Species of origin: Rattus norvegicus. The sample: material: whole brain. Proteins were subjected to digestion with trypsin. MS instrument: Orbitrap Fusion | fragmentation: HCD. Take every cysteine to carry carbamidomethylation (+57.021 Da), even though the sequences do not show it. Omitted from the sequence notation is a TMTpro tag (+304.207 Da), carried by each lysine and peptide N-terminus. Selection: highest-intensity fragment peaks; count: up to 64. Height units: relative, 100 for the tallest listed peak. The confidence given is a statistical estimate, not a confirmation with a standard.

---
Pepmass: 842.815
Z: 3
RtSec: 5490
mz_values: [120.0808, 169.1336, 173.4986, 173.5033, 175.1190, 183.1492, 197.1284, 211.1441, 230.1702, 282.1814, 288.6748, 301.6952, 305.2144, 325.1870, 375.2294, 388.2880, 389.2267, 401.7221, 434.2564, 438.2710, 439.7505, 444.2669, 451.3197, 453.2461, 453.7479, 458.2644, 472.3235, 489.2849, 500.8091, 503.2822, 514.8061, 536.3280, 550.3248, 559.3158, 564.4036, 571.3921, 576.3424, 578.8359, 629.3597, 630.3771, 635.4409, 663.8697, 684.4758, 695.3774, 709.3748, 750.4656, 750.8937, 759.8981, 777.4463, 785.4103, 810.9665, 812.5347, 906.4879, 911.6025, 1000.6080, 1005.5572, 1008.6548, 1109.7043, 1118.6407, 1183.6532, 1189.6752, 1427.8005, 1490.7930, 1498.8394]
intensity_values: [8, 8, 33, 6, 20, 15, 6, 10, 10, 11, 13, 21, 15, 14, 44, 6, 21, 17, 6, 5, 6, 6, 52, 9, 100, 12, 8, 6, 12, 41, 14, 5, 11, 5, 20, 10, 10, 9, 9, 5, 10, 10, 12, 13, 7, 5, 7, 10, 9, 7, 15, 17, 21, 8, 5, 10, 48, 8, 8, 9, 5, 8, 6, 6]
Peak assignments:
mz,ion
175.12,y1 +R
472.32,y4 +ALI
571.39,y5 +V
684.48,y6 +L
812.53,y7 +Q
911.60,y8 +V
1008.65,y9 +P
1109.70,y10 +T
1427.80,y13 +GTC
1498.84,y14 +A
576.34,b2 +RD
288.67,b2^2
401.72,b4^2 +PE
458.26,b5^2 +L
514.81,b6^2 +L
550.32,b7^2 +A
578.84,b8^2 +G
629.36,b9^2 +T
709.37,b10^2 +C
759.90,b11^2 +T
559.32,b2-NH3
785.41,b4-NH3
750.89,b11-H2O^2
325.19,PVQ internal
438.27,PVQL internal
305.21,cleaved tag
Plausible peptides:
- RDPELLAGTCTPVQLVALIR (prob. 99%)
Mods: only the fixed ones
Elemental formula: C105[13C]7H193N29[15N]2O32S
Intensity explained: 34%
Bonds covered: 15 of 19
Neutral mass: 2525.423 Da
Order not fixed by the main ion series: R1-D2, P3-E4, A17-I19